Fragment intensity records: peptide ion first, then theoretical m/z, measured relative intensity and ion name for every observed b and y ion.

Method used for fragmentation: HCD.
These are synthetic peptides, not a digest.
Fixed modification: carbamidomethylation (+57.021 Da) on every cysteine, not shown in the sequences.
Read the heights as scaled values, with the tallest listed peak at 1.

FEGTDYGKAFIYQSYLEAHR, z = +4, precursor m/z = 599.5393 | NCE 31
625.3416/1.00 y_5
512.2576/0.98 y_4
875.4370/0.89 y_7
277.1183/0.64 b_2
788.4050/0.51 y_6
383.2150/0.42 y_3
707.0129/0.37 y_18(3+)
175.1190/0.30 y_1
1003.4955/0.28 y_8
583.7831/0.23 y_9(2+)
438.2221/0.19 y_7(2+)
1116.4996/0.17 b_10
312.1779/0.16 y_2
313.1745/0.15 y_5(2+)
841.9361/0.15 y_14(2+)
394.7061/0.14 y_6(2+)
502.2514/0.13 y_8(2+)
750.0272/0.12 y_19(3+)
1166.5588/0.11 y_9
969.4312/0.09 b_9
713.8593/0.08 y_11(2+)
923.4678/0.08 y_15(2+)
615.2955/0.08 b_11(2+)
334.1397/0.07 b_3
558.7535/0.07 b_10(2+)
1229.5837/0.07 b_11
749.3779/0.06 y_12(2+)
640.3251/0.06 y_10(2+)
813.4254/0.05 y_13(2+)
561.6265/0.05 y_14(3+)
256.6324/0.05 y_4(2+)
654.3232/0.04 y_16(3+)
980.9813/0.04 y_16(2+)
550.2144/0.04 b_5

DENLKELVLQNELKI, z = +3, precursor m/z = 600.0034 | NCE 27
941.4938/1.00 b_8
842.4254/0.90 b_7
857.5091/0.76 y_7
744.4250/0.73 y_6
616.3665/0.66 y_5
429.2582/0.44 y_7(2+)
260.1969/0.41 y_2
729.3414/0.37 b_6
777.4667/0.30 y_13(2+)
245.0768/0.27 b_2
713.3646/0.23 b_12(2+)
132.1019/0.22 y_1
359.1198/0.20 b_3
373.2809/0.18 y_3
472.2038/0.17 b_4
1054.5779/0.17 b_9
421.7163/0.15 b_7(2+)
372.7162/0.14 y_6(2+)
471.2505/0.13 b_8(2+)
956.5775/0.11 y_8
527.7926/0.11 b_9(2+)
663.9032/0.10 y_11(2+)
599.8557/0.09 y_10(2+)
502.3235/0.09 y_4
648.8433/0.06 b_11(2+)
591.8219/0.05 b_10(2+)
720.4453/0.05 y_12(2+)
1182.6365/0.04 b_10
365.1743/0.03 b_6(2+)
478.7924/0.03 y_8(2+)
308.6869/0.02 y_5(2+)
1425.7220/0.02 b_12
1069.6616/0.01 y_9
1198.7042/0.01 y_10

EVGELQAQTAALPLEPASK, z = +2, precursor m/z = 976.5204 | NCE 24
741.4141/1.00 y_7
402.2347/0.61 y_4
1296.7158/0.24 y_13
1097.6201/0.24 y_11
1211.6266/0.20 b_12
925.5353/0.20 y_9
854.4982/0.20 y_8
996.5724/0.17 y_10
1225.6787/0.16 y_12
1424.7744/0.12 y_14
727.3621/0.11 b_7
656.3250/0.09 b_6
1098.5426/0.09 b_11
855.4207/0.07 b_8
415.1823/0.07 b_4
531.2773/0.07 y_5
528.2664/0.07 b_5
1027.5055/0.06 b_10
956.4683/0.05 b_9
1550.8060/0.05 b_15
1537.8584/0.04 y_15
234.1448/0.03 y_2
862.4649/0.03 y_17(2+)
769.4329/0.03 y_15(2+)
712.8908/0.02 y_14(2+)
286.1397/0.02 b_3
229.1183/0.02 b_2
644.3614/0.01 y_6
1421.7634/0.01 b_14
147.1128/0.01 y_1
305.1819/0.01 y_3
1723.9225/0.01 y_17
911.9991/0.01 y_18(2+)
1308.6794/0.01 b_13
833.9542/0.01 y_16(2+)
1666.9010/0.01 y_16
1718.8960/0.01 b_17
648.8615/0.01 y_13(2+)

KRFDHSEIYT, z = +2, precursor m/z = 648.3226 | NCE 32
450.7198/1.00 b_7(2+)
507.2618/0.67 b_8(2+)
900.4323/0.41 b_7
588.7935/0.34 b_9(2+)
1013.5163/0.21 b_8
547.2987/0.20 b_4
283.1288/0.17 y_2
386.1985/0.17 b_6(2+)
342.6824/0.08 b_5(2+)
684.3576/0.07 b_5
771.3896/0.05 b_6

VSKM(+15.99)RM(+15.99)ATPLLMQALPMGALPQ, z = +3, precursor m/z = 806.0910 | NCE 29
244.1292/1.00 y_2
852.4539/0.15 b_15(2+)
147.0764/0.14 y_1
795.9119/0.13 b_14(2+)
1087.0719/0.10 b_20(2+)
1030.5298/0.10 b_19(2+)
1703.9005/0.05 b_15
760.3933/0.04 b_13(2+)
995.0112/0.03 b_18(2+)
357.2133/0.03 y_3
630.8438/0.02 b_11(2+)
713.3651/0.02 y_7
937.4594/0.02 b_8
696.3640/0.02 b_12(2+)
1260.6803/0.01 b_11
966.5005/0.01 b_17(2+)
900.9803/0.01 b_16(2+)
1590.8164/0.01 b_14
574.3018/0.01 b_10(2+)
1051.5350/0.01 y_19(2+)
826.4492/0.01 y_8

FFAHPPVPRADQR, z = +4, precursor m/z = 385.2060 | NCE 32
518.2883/1.00 y_9(2+)
303.1775/0.91 y_2
469.7620/0.39 y_8(2+)
175.1190/0.15 y_1
345.8613/0.09 y_9(3+)
371.7014/0.08 y_6(2+)
391.5476/0.05 y_10(3+)
586.8178/0.04 y_10(2+)
295.1441/0.03 b_2
489.2416/0.02 y_4
421.2356/0.02 y_7(2+)
464.2495/0.02 y_12(3+)
682.3489/0.02 b_12(2+)
742.3954/0.01 y_6
938.5167/0.01 y_8
622.3364/0.01 y_11(2+)
349.1765/0.01 b_6(2+)
418.2045/0.01 y_3
313.5104/0.01 y_8(3+)
398.7107/0.01 b_7(2+)

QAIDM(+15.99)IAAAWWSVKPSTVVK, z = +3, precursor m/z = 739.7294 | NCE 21
765.4274/1.00 y_14(2+)
729.9088/0.39 y_13(2+)
821.9694/0.37 y_15(2+)
953.0005/0.32 y_17(2+)
694.3903/0.21 y_12(2+)
1009.5426/0.20 y_18(2+)
200.1030/0.20 b_2
895.4871/0.18 y_16(2+)
313.1870/0.17 b_3
658.8717/0.11 y_11(2+)
147.1128/0.08 y_1
565.8320/0.07 y_10(2+)
630.3821/0.05 y_6
901.4448/0.04 b_9
688.3334/0.04 b_6
944.5775/0.03 y_9
428.2140/0.03 b_4
472.7924/0.03 y_9(2+)
758.4771/0.03 y_7
246.1812/0.03 y_2
379.7422/0.02 y_7(2+)
759.3705/0.02 b_7
1045.0612/0.02 y_19(2+)

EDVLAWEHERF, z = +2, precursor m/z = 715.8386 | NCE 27
974.4479/1.00 y_7
903.4108/0.87 y_6
344.1452/0.52 b_3
1087.5320/0.43 y_8
245.0768/0.41 b_2
717.3315/0.40 y_5
544.2696/0.31 y_8(2+)
166.0863/0.30 y_1
588.2889/0.30 y_4
593.8038/0.21 y_9(2+)
487.7276/0.18 y_7(2+)
633.2991/0.17 b_10(2+)
451.2299/0.13 y_3
457.2293/0.13 b_4
528.2664/0.12 b_5
322.1874/0.10 y_2
452.2090/0.10 y_6(2+)
651.3173/0.07 y_10(2+)
714.3457/0.06 b_6
843.3883/0.04 b_7
980.4472/0.04 b_8

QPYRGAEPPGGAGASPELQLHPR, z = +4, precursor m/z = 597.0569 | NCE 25
528.6145/1.00 y_16(3+)
743.8917/0.37 y_15(2+)
495.2800/0.17 y_8(2+)
695.3653/0.15 y_14(2+)
272.1717/0.14 y_2
792.4181/0.13 y_16(2+)
591.2885/0.13 b_12(2+)
602.8253/0.12 y_11(2+)
802.3842/0.12 b_7
496.2635/0.12 y_15(3+)
409.2306/0.10 y_3
538.7960/0.08 y_9(2+)
650.3733/0.07 y_5
522.3147/0.07 y_4
989.5527/0.06 y_8
666.8546/0.05 y_13(2+)
382.2323/0.04 y_6(2+)
638.3439/0.03 y_12(2+)
763.4573/0.03 y_6
673.3416/0.02 b_6
226.1186/0.02 b_2
175.1190/0.02 y_1
450.2221/0.02 b_8(2+)
205.1190/0.02 y_3(2+)
571.6287/0.01 y_17(3+)
555.7700/0.01 b_11(2+)
401.6957/0.01 b_7(2+)

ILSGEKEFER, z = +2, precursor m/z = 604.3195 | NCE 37
981.4636/1.00 y_8
491.2354/0.45 y_8(2+)
708.3675/0.25 y_5
894.4316/0.24 y_7
580.2725/0.21 y_4
547.7775/0.20 y_9(2+)
175.1190/0.19 y_1
1094.5476/0.16 y_9
451.2299/0.16 y_3
227.1754/0.14 b_2
447.7194/0.11 y_7(2+)
837.4101/0.07 y_6
354.6874/0.06 y_5(2+)
304.1616/0.03 y_2
419.2087/0.02 y_6(2+)
314.2074/0.01 b_3
757.4091/0.01 b_7

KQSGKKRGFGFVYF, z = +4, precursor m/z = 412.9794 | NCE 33
166.0863/1.00 y_1
611.3462/0.81 b_11(2+)
660.8804/0.43 b_12(2+)
407.8999/0.11 b_11(3+)
329.1496/0.10 y_2
537.8120/0.07 b_10(2+)
257.1608/0.05 b_2
529.3093/0.05 b_5
440.9227/0.05 b_12(3+)
509.3012/0.02 b_9(2+)
344.1928/0.02 b_3
653.3588/0.02 y_11(2+)
1221.6851/0.01 b_11
401.2143/0.01 b_4

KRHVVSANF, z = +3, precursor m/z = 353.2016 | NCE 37
166.0863/1.00 y_1
521.3307/0.62 b_4
422.2623/0.35 b_3
261.1690/0.34 b_4(2+)
354.2192/0.30 b_6(2+)
211.6348/0.24 b_3(2+)
310.7032/0.20 b_5(2+)
620.3991/0.19 b_5
285.2033/0.19 b_2
707.4311/0.11 b_6
778.4683/0.09 b_7
389.7378/0.08 b_7(2+)

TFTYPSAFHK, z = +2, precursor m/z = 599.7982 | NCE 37
686.3621/1.00 y_6
249.1234/0.81 b_2
284.1717/0.71 y_2
350.1711/0.22 b_3
431.2401/0.21 y_3
950.4730/0.20 y_8
589.3093/0.17 y_5
849.4254/0.17 y_7
343.6847/0.13 y_6(2+)
502.2773/0.12 y_4
147.1128/0.10 y_1